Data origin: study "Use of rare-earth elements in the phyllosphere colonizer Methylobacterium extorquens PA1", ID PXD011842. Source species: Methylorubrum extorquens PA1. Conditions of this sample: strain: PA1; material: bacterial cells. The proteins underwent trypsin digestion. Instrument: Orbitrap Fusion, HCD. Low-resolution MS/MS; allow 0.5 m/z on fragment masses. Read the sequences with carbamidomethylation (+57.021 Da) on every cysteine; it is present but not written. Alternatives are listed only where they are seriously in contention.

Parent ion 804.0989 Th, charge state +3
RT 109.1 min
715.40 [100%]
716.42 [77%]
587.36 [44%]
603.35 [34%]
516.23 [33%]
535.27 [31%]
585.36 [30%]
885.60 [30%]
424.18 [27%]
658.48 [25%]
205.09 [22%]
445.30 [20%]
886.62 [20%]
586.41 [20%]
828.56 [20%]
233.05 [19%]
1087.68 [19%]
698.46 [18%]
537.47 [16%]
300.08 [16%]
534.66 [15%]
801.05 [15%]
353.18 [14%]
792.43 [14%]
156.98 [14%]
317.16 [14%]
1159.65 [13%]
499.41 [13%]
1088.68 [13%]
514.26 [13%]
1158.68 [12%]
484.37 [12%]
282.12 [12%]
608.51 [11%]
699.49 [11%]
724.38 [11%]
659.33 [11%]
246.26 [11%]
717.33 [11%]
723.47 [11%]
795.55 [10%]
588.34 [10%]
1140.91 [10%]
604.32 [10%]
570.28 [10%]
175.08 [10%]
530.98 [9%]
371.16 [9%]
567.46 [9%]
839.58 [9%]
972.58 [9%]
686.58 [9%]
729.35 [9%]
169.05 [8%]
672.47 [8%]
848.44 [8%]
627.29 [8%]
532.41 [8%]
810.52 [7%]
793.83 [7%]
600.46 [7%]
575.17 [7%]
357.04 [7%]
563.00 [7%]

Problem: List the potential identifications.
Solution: TMLDAAIPAVAALAASGLDAAAQAAR, probability 99%

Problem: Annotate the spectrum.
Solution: 175.08 is y1, 246.26 is y2, 317.16 is y3, 445.30 is y4, 516.23 is y5, 587.36 is y6, 658.48 is y7, 233.05 is b2, 532.41 is b5, 603.35 is b6, 514.26 is b5-H2O, 585.36 is b6-H2O, 698.46 is b7-H2O, 795.55 is b8-H2O, 810.52 is b18-H2O²⁺, 205.09 is a2, 588.34 is y6+i, 604.32 is b6+i, 659.33 is y7+i